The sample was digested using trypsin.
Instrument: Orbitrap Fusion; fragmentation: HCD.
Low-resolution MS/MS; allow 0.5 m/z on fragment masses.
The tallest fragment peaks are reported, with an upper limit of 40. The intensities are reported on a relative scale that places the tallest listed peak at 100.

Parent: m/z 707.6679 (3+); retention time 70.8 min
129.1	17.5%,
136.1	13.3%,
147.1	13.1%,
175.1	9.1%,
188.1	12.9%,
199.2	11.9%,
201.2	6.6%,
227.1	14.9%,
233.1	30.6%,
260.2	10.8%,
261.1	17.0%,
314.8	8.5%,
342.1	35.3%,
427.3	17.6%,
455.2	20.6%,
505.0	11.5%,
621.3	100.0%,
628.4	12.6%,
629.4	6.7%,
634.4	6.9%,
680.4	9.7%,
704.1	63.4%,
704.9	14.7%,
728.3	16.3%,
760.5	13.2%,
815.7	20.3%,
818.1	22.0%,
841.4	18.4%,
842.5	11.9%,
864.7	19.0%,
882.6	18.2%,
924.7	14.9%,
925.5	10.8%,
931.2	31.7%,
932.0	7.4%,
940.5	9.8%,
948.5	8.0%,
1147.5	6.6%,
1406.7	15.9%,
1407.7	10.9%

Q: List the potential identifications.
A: {"MEPEDIPADDMKDFNIIK": "firm, 99%"}

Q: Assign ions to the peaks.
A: 129.1 -> y1-H2O; 147.1 -> y1; 233.1 -> a2; 260.2 -> y2; 261.1 -> b2; 505.0 -> y8 2+; 621.3 -> y16 3+; 634.4 -> y5; 704.1 -> y12 2+; 760.5 -> y13 2+; 818.1 -> y14 2+ or b14 2+; 882.6 -> y15 2+; 931.2 -> y16 2+; 1406.7 -> y12; 1407.7 -> y12 iso1